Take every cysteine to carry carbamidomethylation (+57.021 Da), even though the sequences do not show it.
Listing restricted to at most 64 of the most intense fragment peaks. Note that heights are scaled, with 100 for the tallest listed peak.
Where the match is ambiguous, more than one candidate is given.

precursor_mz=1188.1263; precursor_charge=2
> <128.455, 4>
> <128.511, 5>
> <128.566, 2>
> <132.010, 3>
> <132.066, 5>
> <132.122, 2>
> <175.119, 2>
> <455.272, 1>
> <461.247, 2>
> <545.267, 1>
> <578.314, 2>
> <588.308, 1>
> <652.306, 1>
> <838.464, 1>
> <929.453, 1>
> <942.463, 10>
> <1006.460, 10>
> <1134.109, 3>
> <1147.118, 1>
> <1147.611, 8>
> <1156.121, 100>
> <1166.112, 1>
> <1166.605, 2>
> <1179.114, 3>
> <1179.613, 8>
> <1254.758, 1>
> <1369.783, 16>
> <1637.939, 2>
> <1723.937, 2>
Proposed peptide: RIGQPTLLLYVDAGPETM(ox)TQR
Match probability: 0.90
Modified residues: oxidation on M18
Theoretical neutral mass: 2374.2315 Da
Error: +2.8 ppm
Explained intensity: 77%
Backbone bonds with an ion: 5 of 20
From protein: Adenylate kinase isoenzyme 1 (AK1, P00568)
Position in protein: 108-128
Peak labels: 1156.121 precursor-CH4SO++, 1369.783 b12, 942.463 y9-CH4SO, 1006.460 y9, 1179.613 precursor-NH3++, 1179.114 precursor-H2O++, 175.119 y1, 1723.937 b16, 588.308 y5-CH4SO, 652.306 y5, 455.272 b4, 1254.758 b11

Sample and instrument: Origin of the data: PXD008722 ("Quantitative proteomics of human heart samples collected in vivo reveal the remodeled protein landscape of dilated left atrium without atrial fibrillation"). The sample material stems from Homo sapiens. The sample: material: right atrium biopsy; clinical group: mitral valve regurgitation; fraction: 5. Peptides were produced with trypsin as the protease. Mass spectrometer Q Exactive, fragmentation HCD.